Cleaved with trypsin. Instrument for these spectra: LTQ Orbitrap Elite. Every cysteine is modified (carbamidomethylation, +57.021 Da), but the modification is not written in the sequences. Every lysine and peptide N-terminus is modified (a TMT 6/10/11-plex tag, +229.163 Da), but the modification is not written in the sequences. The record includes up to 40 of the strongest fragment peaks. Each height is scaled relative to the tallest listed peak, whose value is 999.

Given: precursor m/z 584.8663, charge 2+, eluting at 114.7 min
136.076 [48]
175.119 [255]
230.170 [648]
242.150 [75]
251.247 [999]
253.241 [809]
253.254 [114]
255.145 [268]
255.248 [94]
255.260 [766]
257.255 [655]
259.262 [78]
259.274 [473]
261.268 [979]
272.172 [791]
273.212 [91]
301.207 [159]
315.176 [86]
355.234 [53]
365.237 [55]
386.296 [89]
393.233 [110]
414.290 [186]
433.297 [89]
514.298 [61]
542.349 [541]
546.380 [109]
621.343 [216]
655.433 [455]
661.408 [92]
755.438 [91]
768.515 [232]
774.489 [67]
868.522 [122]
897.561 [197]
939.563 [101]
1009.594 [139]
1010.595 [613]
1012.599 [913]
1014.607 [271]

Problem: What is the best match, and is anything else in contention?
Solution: AIQILEPR
Confidence: confident

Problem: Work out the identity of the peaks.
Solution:
m/z 175.119: y1+
m/z 230.170: cleaved tag
m/z 255.145: y2-NH3+
m/z 272.172: y2+
m/z 273.212: a1+
m/z 301.207: b1+
m/z 355.234: internal IQI
m/z 386.296: a2+
m/z 414.290: b2+
m/z 514.298: y4+
m/z 542.349: b3+
m/z 655.433: b4+
m/z 755.438: y6+
m/z 768.515: b5+
m/z 868.522: y7+
m/z 897.561: b6+

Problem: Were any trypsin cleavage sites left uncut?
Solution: Missed sites: 0.

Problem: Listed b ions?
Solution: b1, b2, b3, b4, b5 and b6.

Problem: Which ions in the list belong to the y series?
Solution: y1, y2, y4, y6 and y7.

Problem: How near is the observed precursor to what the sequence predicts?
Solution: +0.2 ppm, based on a calculated m/z of 584.8662.